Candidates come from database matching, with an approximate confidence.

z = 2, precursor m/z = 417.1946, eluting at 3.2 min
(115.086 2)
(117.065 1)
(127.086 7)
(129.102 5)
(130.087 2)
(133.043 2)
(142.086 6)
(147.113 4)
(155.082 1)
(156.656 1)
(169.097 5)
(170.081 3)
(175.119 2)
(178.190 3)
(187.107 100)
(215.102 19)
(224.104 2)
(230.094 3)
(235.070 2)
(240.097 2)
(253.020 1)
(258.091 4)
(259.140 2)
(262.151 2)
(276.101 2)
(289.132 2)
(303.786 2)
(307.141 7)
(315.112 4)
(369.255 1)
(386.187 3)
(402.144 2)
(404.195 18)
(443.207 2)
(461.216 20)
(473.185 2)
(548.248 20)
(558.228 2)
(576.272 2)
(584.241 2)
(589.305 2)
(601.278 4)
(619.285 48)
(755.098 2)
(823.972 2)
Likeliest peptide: DVASGPC[Carbamidomethyl]K, almost certain
Mass error: -0.3 ppm
Backbone bonds with an ion: 6 of 7
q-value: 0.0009
Measured neutral mass: 832.375 Da
Order not fixed by the main ion series: D1-V2
Peak annotations: 187.107 = a2+; 619.285 = y6+; 461.216 = y4+; 548.248 = y5+; 215.102 = b2+; 404.195 = y3+; 127.086 = int GP-CO; 307.141 = y2+; 129.102 = y1-H2O+; 601.278 = y6-H2O+; 258.091 = int PC[Carbamidomethyl]; 315.112 = int GPC[Carbamidomethyl]; 147.113 = y1+; 386.187 = y3-H2O+; 230.094 = int PC[Carbamidomethyl]-CO; 443.207 = y4-H2O+; 133.043 = immonium C(cam); 402.144 = int SGPC[Carbamidomethyl]; 289.132 = y2-H2O+; 130.087 = y1-NH3+; 155.082 = int GP

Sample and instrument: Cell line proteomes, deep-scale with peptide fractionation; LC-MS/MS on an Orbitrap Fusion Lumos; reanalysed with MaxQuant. Enzyme: trypsin. Mass spectrometer used: Orbitrap Fusion Lumos.